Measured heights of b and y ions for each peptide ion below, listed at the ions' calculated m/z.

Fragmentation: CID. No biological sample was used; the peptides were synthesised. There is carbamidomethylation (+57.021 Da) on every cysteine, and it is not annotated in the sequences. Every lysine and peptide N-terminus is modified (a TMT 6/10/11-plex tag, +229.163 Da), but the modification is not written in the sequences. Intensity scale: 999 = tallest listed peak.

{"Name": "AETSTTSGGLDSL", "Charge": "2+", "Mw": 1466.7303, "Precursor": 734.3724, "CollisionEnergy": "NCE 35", "peaks": [[219.134,57,"y2"],[301.207,29,"b1"],[334.161,143,"y3"],[430.250,257,"b2"],[447.245,57,"y4"],[504.266,86,"y5"],[531.298,228,"b3"],[561.288,371,"y6"],[618.330,285,"b4"],[648.320,542,"y7"],[719.377,457,"b5"],[749.368,228,"y8"],[820.425,999,"b6"],[850.415,143,"y9"],[907.457,856,"b7"],[937.447,86,"y10"],[964.478,285,"b8"],[1021.500,542,"b9"],[1038.495,57,"y11"],[1134.584,828,"b10"],[1167.538,29,"y12"],[1249.611,342,"b11"]]}

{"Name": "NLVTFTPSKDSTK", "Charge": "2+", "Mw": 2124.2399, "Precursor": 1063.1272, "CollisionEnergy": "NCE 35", "peaks": [[344.213,130,"b1"],[376.276,60,"y1"],[457.297,290,"b2"],[477.323,70,"y2"],[556.366,400,"b3"],[562.340,30,"y6(2+)"],[564.355,430,"y3"],[610.866,90,"y7(2+)"],[657.413,300,"b4"],[661.390,150,"y8(2+)"],[679.382,90,"y4"],[734.924,70,"y9(2+)"],[781.453,270,"b10(2+)"],[785.448,110,"y10(2+)"],[804.482,240,"b5"],[824.969,110,"b11(2+)"],[834.982,50,"y11(2+)"],[875.493,70,"b12(2+)"],[891.524,90,"y12(2+)"],[905.529,509,"b6"],[1036.640,50,"y5"],[1089.614,10,"b8"],[1123.672,40,"y6"],[1220.725,999,"y7"],[1321.773,290,"y8"],[1446.872,20,"b9"],[1468.841,200,"y9"],[1561.899,300,"b10"],[1569.889,480,"y10"],[1648.931,30,"b11"],[1668.957,170,"y11"],[1749.979,20,"b12"],[1782.041,20,"y12"]]}

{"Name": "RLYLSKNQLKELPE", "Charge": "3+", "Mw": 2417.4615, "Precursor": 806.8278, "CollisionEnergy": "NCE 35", "peaks": [[245.113,100,"y2"],[600.345,200,"y8(2+)"],[610.400,300,"b6(2+)"],[667.421,300,"b7(2+)"],[731.451,900,"b8(2+)"],[778.974,100,"y9(2+)"],[787.993,400,"b9(2+)"],[844.498,300,"y5"],[957.582,300,"y6"],[966.622,200,"b10(2+)"],[1017.106,100,"y13(2+)"],[1031.143,900,"b11(2+)"],[1085.640,200,"y7"],[1087.685,999,"b12(2+)"],[1199.683,200,"y8"]]}

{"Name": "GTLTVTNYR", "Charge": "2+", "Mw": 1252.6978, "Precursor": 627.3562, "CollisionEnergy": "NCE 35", "peaks": [[287.192,170,"b1"],[338.182,170,"y2"],[377.198,75,"y6(2+)"],[388.239,396,"b2"],[433.740,19,"y7(2+)"],[452.225,170,"y3"],[501.323,547,"b3"],[553.273,358,"y4"],[602.371,867,"b4"],[652.341,226,"y5"],[701.440,923,"b5"],[753.389,528,"y6"],[802.487,584,"b6"],[866.473,471,"y7"],[916.530,999,"b7"],[967.521,339,"y8"],[1079.593,848,"b8"]]}